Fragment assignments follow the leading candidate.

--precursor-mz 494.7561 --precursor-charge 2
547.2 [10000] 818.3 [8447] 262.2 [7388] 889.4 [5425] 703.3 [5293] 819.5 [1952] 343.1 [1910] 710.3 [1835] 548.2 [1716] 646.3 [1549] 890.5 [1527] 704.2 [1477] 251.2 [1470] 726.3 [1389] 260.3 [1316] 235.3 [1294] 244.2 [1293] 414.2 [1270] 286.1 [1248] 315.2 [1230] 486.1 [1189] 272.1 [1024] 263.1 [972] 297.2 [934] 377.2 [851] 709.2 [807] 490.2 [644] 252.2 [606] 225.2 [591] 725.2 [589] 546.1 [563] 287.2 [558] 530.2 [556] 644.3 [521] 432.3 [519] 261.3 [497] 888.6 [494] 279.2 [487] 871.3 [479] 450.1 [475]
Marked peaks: y2-H2O = 244.2, y2 = 262.2, b3 = 286.1, a4 = 315.2, b4 = 343.1, y3 = 377.2, a5 = 414.2, y4 = 490.2, y5-NH3 = 530.2, y5 = 547.2, y5 isotope = 548.2, y6 = 646.3, y7 = 703.3, y7 isotope = 704.2, y8 = 818.3, y8 isotope = 819.5, y9-H2O = 871.3, y9 = 889.4, y9 isotope = 890.5
Possible sequences: {"VADGVGLDSR": "99%"}
Monoisotopic mass: 987.4985 Da; Matched intensity: 75%; Bond coverage: 8 of 9; Taxon: Bacillus subtilis

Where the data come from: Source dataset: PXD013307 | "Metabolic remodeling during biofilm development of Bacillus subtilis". Species: Bacillus subtilis subsp. subtilis NCIB 3610 = ATCC 6051 = DSM 10. Conditions of this sample: strain: NCIB 3610; material: pellicle biofilm cells; time: 28 h. Enzyme used for proteolysis: trypsin. Tandem mass spectra were obtained by HCD. Fragment tolerance: 0.5 m/z.